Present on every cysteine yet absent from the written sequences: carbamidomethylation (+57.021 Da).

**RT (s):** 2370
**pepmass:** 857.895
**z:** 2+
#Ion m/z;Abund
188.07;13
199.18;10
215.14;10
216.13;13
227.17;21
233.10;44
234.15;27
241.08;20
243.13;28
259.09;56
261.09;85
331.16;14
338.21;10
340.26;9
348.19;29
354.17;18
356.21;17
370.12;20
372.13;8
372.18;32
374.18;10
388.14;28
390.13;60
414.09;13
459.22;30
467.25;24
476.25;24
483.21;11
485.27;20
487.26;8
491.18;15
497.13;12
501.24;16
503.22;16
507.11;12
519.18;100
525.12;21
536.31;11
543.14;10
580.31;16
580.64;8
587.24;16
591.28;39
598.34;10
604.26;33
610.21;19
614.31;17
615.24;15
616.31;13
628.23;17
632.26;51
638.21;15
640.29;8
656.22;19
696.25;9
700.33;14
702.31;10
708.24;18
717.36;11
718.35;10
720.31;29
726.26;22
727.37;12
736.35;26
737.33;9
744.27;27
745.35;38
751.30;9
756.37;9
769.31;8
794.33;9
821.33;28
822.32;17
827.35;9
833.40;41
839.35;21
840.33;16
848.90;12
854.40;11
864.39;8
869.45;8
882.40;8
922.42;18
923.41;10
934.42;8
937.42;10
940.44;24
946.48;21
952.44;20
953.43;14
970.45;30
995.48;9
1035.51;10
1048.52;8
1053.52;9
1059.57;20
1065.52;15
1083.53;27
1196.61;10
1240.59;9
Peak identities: 234.15 -> y2 +SK, 348.19 -> y3 +N, 476.25 -> y4 +Q, 591.28 -> y5 +D, 720.31 -> y6 +E, 833.40 -> y7 +L, 946.48 -> y8 +L, 1059.57 -> y9 +L, 261.09 -> b2 +ME, 390.13 -> b3 +E, 543.14 -> b4 +E[+23.9581], 656.22 -> b5 +I, 769.31 -> b6 +L, 882.40 -> b7 +L, 995.48 -> b8 +L, 216.13 -> y2-H2O, 331.16 -> y3-NH3, 459.22 -> y4-NH3, 702.31 -> y6-H2O, 372.13 -> b3-H2O, 525.12 -> b4-H2O, 638.21 -> b5-H2O, 751.30 -> b6-H2O, 233.10 -> a2, 628.23 -> a5, 848.90 -> prec-H2O 2+, 340.26 -> int ILL
Peptide matches:
#1 MEEEILLLEDQNSK + an aluminium ion in place of three protons (+23.958 Da) (site open): 0.90
Protein: Myosin-10 (MYH10, P35580)
Organism: Homo sapiens

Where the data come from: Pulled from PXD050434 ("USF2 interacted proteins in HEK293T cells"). Organism(s): Homo sapiens. Sample details: strain: HEK293T; material: cells; genotype: overexpression of GFP-USF2; treatment: GFP-Trap pull-down (bait GFP-USF2); extract: GFP-Trap eluate. Protease used: trypsin. Fragmentation: HCD; instrument: Orbitrap Exploris 240.